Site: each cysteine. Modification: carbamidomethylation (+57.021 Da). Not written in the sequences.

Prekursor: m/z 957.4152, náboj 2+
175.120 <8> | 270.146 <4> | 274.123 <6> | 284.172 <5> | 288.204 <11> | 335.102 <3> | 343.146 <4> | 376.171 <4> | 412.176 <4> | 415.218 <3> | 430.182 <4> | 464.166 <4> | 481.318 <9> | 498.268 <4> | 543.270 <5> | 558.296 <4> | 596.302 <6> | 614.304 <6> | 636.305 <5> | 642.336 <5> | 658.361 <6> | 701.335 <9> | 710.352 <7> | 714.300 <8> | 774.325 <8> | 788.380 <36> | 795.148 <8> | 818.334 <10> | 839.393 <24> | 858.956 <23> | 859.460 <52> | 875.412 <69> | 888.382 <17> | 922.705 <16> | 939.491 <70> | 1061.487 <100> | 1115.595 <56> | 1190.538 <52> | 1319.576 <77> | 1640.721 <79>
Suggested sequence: ICSSFEEWSSSAQMHK (0.99)
Modifications: only the fixed ones | Calculated monoisotopic mass: 1912.8084 Da | Bond coverage: 11 of 15 | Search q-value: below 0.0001 | Order not shown by the fragments: I1-C2, S3-F5, H15-K16
Identified fragments:
175.120 <8> ? | 270.146 <4> ? | 274.123 <6> b2 | 284.172 <5> y2 | 288.204 <11> ? | 335.102 <3> internal CSS | 343.146 <4> b3-H2O | 376.171 <4> ? | 412.176 <4> ? | 415.218 <3> y3 | 430.182 <4> b4-H2O | 464.166 <4> ? | 481.318 <9> ? | 498.268 <4> ? | 543.270 <5> y4 | 558.296 <4> ? | 596.302 <6> ? | 614.304 <6> y5 | 636.305 <5> ? | 642.336 <5> ? | 658.361 <6> ? | 701.335 <9> y6 | 710.352 <7> ? | 714.300 <8> ? | 774.325 <8> ? | 788.380 <36> y7 | 795.148 <8> ? | 818.334 <10> ? | 839.393 <24> ? | 858.956 <23> ? | 859.460 <52> ? | 875.412 <69> y8 | 888.382 <17> ? | 922.705 <16> ? | 939.491 <70> ? | 1061.487 <100> y9 | 1115.595 <56> ? | 1190.538 <52> y10 | 1319.576 <77> y11 | 1640.721 <79> y14

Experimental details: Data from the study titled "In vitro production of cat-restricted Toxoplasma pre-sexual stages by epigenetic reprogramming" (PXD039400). Species listed for the study: Homo sapiens and Toxoplasma gondii RH. Conditions of this sample: strain: RH AP2XII-1 mAID / AP2XI-2 mAID; material: infected human foreskin fibroblast cells; genotype: AP2XII-1 and AP2XI-2 conditional double knockdown (auxin-inducible degron); treatment: indole-3-acetic acid (AP2 depletion); time: 48 h; medium: DMEM with 10% fetal bovine serum. Enzyme used for proteolysis: trypsin. The data come from Q Exactive HF.